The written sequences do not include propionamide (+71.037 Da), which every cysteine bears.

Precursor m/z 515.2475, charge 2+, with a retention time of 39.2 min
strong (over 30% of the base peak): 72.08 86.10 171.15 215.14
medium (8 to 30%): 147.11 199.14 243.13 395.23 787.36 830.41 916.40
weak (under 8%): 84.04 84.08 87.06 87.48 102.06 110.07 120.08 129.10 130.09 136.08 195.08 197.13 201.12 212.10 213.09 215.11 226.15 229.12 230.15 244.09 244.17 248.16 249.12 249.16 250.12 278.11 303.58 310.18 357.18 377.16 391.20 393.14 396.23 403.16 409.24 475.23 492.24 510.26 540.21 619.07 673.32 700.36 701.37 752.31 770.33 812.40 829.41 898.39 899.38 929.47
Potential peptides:
1) LENYDFTK: almost certain
Formula: C47H68N10O16
Matched intensity: 67%
Cleavages seen: 7 of 7
Protein: EH domain containing 4 (EHD4, E1BJV0)
Protein's organism: Bos taurus
Peaks accounted for: immonium E-H2O = 84.04; immonium K-NH3 = 84.08; immonium L/I = 86.10; immonium N = 87.06; immonium E = 102.06; immonium F = 120.08; y1-H2O = 129.10; y1-NH3 = 130.09; immonium Y = 136.08; y1 = 147.11; a2 = 215.14; y2-H2O = 230.15; b2 = 243.13; internal EN = 244.09; y2 = 248.16; internal FT = 249.12; internal NY-CO = 250.12; internal NY = 278.11; b3 = 357.18; internal NYD = 393.14; y3 = 395.23; y4-H2O = 492.24; y4 = 510.26; internal NYDF = 540.21; y5 = 673.32; y6-NH3 = 770.33; y6 = 787.36; y7-H2O = 898.39; y7-NH3 = 899.38; y7 = 916.40

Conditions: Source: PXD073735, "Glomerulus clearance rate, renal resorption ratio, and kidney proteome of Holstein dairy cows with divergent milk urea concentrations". Source species: Bos taurus. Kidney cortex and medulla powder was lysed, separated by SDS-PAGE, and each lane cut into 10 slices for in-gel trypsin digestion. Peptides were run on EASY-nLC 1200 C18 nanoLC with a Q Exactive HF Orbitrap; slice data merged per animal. Sample conditions: strain: German Holstein; material: kidney cortex and medulla; medium: total mixed ration, 15% crude protein. Proteolysis was carried out with trypsin. The measurements were made on Q Exactive HF.